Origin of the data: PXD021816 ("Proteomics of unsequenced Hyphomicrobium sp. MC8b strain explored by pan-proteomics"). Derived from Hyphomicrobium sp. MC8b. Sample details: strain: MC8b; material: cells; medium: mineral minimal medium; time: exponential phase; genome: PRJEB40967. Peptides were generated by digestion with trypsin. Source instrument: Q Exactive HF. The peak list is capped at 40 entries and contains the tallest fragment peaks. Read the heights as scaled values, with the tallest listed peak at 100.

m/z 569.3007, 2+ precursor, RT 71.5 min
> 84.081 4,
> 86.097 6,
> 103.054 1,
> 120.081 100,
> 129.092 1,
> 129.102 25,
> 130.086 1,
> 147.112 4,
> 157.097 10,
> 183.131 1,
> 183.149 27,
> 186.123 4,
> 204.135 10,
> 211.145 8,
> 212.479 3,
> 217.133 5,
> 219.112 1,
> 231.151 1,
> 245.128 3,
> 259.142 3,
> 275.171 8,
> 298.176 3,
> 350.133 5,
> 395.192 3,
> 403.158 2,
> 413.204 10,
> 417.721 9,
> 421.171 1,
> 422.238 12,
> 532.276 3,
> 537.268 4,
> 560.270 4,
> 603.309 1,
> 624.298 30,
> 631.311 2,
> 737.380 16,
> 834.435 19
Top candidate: GVFPISDFAGK (very high, 99%)
Modifications: none | Calculated mass: 1136.5866 Da | Precursor error: +0.2 ppm | Protein match: DNA-directed RNA polymerase subunit beta (rpoB, N0BCF3) | Residues: 60-70
Fragment assignments: 84.081 [imm(K-NH3)]; 86.097 [imm(L/I)]; 120.081 [imm(F)]; 129.102 [a2+]; 130.086 [y1-NH3+]; 147.112 [y1+]; 157.097 [b2+]; 183.149 [internal PI-CO]; 186.123 [y2-H2O+]; 204.135 [y2+]; 211.145 [internal PI]; 217.133 [internal FP-CO]; 219.112 [internal FA]; 245.128 [internal FP]; 275.171 [y3+]; 298.176 [internal PIS]; 350.133 [internal SDF]; 413.204 [internal PISD]; 417.721 [y8++]; 421.171 [internal SDFA]; 422.238 [y4+]; 532.276 [y10-NH3++]; 537.268 [y5+]; 560.270 [internal PISDF]; 624.298 [y6+]; 631.311 [internal PISDFA]; 737.380 [y7+]; 834.435 [y8+]